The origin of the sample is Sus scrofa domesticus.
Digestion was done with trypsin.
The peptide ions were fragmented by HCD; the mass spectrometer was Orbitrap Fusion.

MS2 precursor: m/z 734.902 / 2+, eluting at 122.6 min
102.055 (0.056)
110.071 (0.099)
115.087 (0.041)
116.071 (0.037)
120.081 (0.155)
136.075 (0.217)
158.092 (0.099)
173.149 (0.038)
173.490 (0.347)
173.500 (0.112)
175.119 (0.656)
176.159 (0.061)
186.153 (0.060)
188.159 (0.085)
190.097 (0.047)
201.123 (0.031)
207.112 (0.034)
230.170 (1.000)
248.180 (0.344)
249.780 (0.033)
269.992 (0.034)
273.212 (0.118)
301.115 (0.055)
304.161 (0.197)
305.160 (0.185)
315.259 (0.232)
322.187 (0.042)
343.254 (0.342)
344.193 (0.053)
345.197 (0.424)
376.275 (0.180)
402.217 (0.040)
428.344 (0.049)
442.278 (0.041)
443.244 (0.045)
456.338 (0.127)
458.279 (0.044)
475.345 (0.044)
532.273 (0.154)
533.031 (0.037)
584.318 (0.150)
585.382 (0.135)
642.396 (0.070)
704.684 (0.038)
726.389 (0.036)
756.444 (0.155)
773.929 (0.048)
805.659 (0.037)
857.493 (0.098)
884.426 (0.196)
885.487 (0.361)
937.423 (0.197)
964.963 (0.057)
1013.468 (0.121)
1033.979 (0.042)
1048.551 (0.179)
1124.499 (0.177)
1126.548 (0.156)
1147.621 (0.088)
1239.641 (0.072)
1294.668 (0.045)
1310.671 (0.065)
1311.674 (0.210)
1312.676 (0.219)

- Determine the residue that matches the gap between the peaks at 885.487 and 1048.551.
  The gap equals 163.064 and corresponds to tyrosine (Y), which has a residue mass of 163.063.

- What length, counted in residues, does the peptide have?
  Peptide length = 10 residues.

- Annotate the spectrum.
  - Imm-E, 102.055
- Imm-F, 120.081
- Imm-Y, 136.075
- y(1)-17, 158.092
- y(1), 175.119
- tag ion, 230.170
- internal EGN, 301.115
- y(2)-17, 305.160
- a(1), 315.259
- y(2), 322.187
- b(1), 343.254
- a(2), 428.344
- b(2), 456.338
- y(4), 584.318
- b(3), 585.382
- b(4), 642.396
- precursor-17(2+), 726.389
- b(5), 756.444
- a(6), 857.493
- y(7), 884.426
- b(6), 885.487
- y(8), 1013.468
- b(7), 1048.551
- y(9), 1126.548
- b(8), 1147.621

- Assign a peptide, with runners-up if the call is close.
    (+229.16)-LIEGNEYVFR - firm, 99%

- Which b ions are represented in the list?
  b1, b2, b3, b4, b5, b6, b7 and b8.

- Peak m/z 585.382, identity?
  m/z 585.382 is assigned as b(3), that is, the first 3 residues (LIE), charge 1+.

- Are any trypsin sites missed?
  No.